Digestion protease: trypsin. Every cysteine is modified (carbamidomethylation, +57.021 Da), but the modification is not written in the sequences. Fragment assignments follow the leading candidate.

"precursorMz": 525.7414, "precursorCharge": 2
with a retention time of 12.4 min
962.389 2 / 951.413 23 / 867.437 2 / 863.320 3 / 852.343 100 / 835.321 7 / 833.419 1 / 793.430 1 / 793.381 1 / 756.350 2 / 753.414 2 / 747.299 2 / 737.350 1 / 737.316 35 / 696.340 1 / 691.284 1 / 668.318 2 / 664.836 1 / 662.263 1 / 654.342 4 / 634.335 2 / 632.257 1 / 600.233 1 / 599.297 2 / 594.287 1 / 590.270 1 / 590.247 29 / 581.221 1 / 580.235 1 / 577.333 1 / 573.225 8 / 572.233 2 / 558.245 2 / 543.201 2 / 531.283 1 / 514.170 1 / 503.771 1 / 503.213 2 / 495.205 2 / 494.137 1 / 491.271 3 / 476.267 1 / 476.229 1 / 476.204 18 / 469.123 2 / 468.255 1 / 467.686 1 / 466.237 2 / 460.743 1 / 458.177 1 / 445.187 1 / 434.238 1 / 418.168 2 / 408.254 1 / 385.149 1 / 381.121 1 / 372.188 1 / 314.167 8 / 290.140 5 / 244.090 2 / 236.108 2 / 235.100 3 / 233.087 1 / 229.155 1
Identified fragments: 290.140: y2+, 476.204: y4+, 590.247: y5+, 737.316: y6+, 852.343: y7+, 951.413: y8+, 314.167: b3+, 572.233: y5-H2O+, 573.225: y5-NH3+, 835.321: y7-NH3+, 418.168: y7-NH3++, 467.686: y8-NH3++, 558.245: b5-NH3+
Sequence: VVDFNGEDR
Estimated probability: 99%
Other possibilities: none close
Calculated monoisotopic mass: 1049.4778 Da; Share of listed intensity explained: 76%; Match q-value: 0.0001; Order not fixed by the main ion series: G6-E7, D8-R9